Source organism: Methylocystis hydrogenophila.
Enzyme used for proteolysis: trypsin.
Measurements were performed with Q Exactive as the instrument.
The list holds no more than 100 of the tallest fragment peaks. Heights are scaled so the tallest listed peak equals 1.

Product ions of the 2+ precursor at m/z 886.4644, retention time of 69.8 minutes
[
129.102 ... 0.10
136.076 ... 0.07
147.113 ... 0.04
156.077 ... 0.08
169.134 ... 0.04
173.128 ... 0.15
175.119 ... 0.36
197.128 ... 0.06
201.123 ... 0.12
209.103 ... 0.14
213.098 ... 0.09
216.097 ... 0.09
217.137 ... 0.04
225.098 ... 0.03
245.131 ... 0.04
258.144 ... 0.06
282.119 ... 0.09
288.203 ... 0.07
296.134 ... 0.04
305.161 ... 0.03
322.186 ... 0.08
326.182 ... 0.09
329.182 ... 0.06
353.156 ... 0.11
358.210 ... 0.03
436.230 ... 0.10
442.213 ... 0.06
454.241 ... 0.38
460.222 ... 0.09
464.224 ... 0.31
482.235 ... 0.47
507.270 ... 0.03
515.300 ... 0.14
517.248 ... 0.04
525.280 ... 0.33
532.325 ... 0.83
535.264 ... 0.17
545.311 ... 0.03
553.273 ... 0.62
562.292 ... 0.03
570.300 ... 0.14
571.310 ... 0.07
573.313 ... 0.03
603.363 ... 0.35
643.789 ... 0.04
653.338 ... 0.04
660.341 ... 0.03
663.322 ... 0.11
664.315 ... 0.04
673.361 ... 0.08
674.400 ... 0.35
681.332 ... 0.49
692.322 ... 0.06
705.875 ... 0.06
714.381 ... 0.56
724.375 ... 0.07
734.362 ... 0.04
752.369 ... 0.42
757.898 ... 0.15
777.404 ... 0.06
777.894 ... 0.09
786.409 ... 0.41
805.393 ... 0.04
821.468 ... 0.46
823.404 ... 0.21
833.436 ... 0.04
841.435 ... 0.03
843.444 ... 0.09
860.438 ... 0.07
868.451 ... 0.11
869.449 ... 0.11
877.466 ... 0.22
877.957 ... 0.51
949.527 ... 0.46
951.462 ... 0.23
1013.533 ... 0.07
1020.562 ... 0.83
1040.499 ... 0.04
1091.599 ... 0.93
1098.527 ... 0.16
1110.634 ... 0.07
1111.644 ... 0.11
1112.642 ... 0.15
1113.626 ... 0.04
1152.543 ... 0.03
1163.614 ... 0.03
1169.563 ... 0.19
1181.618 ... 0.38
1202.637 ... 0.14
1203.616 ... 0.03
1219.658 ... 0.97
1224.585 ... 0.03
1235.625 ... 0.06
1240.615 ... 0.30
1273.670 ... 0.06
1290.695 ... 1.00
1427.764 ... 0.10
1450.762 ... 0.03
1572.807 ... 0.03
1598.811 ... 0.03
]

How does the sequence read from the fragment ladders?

The neutral mass calculated from the precursor m/z 886.4644 and charge 2+ is 1770.914 Da.

y series, C-terminal residue first, counted from water plus a proton (19.018):
y1 175.119: +156.101 = R
y2 322.186: +147.067 = F
y4 532.325: +210.139 = a gap that may be L/I + P (this step gives no order)
y5 603.363: +71.038 = A
y6 674.400: +71.037 = A
y7 821.468: +147.068 = F
y8 949.527: +128.059 = Q
y9 1020.562: +71.035 = A
y10 1091.599: +71.037 = A
y11 1219.658: +128.059 = Q
y12 1290.695: +71.037 = A
y13 1427.764: +137.069 = H
End of the y ladder to MH+: 344.16 = a gap, left open

Take a proton (1.007) as the start and read the b series from the N-terminus:
b2 201.123: +200.116 = a gap that may be L/I + S, or T + V (this step gives no order)
b3 258.144: +57.021 = G
b5 482.235: +224.091 = a gap that may be H + S (this step gives no order)
b6 553.273: +71.038 = A
b7 681.332: +128.059 = Q
b8 752.369: +71.037 = A
b9 823.404: +71.035 = A
b10 951.462: +128.058 = Q
b11 1098.527: +147.065 = F
b12 1169.563: +71.036 = A
b13 1240.615: +71.052 = A

Joining the ladders at b 258.144 and y 1427.764: 87.02 = S

The steps fix {200.116}GSHAQAAQFAA{210.139}FR, where a mass stands for residues that they leave open.

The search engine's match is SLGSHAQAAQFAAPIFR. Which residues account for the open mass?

200.116: SL, 200.116 by calculation
210.139: PI, 210.137 by calculation
Peptide mass: 1770.917 Da (calculated).

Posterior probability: 0.99
Annotation:
175.12  y1
322.19  y2
532.33  y4
603.36  y5
674.40  y6
821.47  y7
949.53  y8
1020.56  y9
1091.60  y10
1219.66  y11
1290.70  y12
1427.76  y13
714.38  y13^2
757.90  y14^2
786.41  y15^2
201.12  b2
258.14  b3
482.24  b5
553.27  b6
681.33  b7
752.37  b8
823.40  b9
951.46  b10
1098.53  b11
1169.56  b12
1240.62  b13
305.16  y2-NH3
515.30  y4-NH3
1202.64  y11-NH3
1273.67  y12-NH3
777.40  y15-H2O^2
777.89  y15-NH3^2
464.22  b5-H2O
535.26  b6-H2O
663.32  b7-H2O
734.36  b8-H2O
805.39  b9-H2O
1152.54  b12-NH3
173.13  a2
454.24  a5
525.28  a6
653.34  a7
724.38  a8
877.47  parent-H2O^2
877.96  parent-NH3^2
209.10  int(HA)
225.10  int(SH)
282.12  int(GSH)
296.13  int(SHA)
353.16  int(GSHA)
358.21  int(PIF)